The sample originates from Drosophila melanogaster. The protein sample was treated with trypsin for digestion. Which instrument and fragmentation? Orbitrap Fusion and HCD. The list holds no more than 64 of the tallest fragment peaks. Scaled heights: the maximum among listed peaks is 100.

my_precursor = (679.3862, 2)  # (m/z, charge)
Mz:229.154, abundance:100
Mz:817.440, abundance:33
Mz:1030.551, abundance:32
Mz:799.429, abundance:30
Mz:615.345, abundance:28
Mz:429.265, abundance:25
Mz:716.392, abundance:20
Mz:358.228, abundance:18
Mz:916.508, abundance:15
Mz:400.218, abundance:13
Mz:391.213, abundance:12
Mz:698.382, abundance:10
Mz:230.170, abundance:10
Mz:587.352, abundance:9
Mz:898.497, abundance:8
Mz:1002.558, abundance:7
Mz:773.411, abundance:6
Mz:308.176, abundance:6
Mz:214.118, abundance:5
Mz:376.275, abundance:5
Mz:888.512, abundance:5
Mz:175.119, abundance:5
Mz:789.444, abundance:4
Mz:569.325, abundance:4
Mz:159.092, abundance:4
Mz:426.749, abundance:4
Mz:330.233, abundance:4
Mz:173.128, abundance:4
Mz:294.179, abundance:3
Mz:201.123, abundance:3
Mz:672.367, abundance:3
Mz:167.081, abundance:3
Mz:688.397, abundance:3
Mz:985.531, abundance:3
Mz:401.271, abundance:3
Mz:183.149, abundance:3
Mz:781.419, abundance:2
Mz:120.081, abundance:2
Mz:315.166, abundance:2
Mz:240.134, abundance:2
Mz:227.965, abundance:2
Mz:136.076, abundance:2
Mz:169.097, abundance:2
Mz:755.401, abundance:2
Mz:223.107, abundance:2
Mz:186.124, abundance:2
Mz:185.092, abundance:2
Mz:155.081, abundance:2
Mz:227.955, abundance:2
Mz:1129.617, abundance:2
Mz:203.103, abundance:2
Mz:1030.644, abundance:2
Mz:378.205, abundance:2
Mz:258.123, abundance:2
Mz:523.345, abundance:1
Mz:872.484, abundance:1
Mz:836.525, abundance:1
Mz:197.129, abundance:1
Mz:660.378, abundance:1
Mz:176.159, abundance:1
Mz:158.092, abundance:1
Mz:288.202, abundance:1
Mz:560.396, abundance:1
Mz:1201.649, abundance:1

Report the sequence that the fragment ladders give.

A precursor at m/z 679.3862 with charge 2+ means a neutral mass of 1356.758 Da.

b ions: N-terminus first, starting mass one proton (1.007):
b1 358.228: +357.221 = Q with the terminal +229.16
b2 429.265: +71.037 = A
b3 615.345: +186.080 = W
b4 716.392: +101.047 = T
b5 817.440: +101.048 = T
b6 916.508: +99.068 = V
b7 1030.551: +114.043 = N
b8 1129.617: +99.066 = V
The gap from the last b ion to the whole peptide (MH+, less water) is 210.14, which corresponds to a gap that may be L/I + P (this step gives no order)

That gives [TMT6plex]-QAWTTVNV(210.14 Da); these steps do not settle the rest.

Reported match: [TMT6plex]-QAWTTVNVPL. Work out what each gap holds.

PL weighs 210.137, for the gap of 210.14.
The peptide's calculated mass is 1356.760 Da.

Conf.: 99%
Matched peaks: 159.092 = Imm-W | 173.128 = int(TV-CO) | 185.092 = int(TT-H2O) | 186.124 = int(VN-CO) | 197.129 = int(VP) | 201.123 = int(TV) | 203.103 = int(TT) | 214.118 = int(VN) | 229.154 = y(2) | 230.170 = cleaved tag | 258.123 = int(AW) | 315.166 = int(TVN) | 330.233 = a(1) | 358.228 = b(1) | 401.271 = a(2) | 429.265 = b(2) | 587.352 = a(3) | 615.345 = b(3) | 688.397 = a(4) | 698.382 = b(4)-H2O | 716.392 = b(4) | 789.444 = a(5) | 799.429 = b(5)-H2O | 817.440 = b(5) | 888.512 = a(6) | 898.497 = b(6)-H2O | 916.508 = b(6) | 1002.558 = a(7) | 1030.551 = b(7) | 1129.617 = b(8)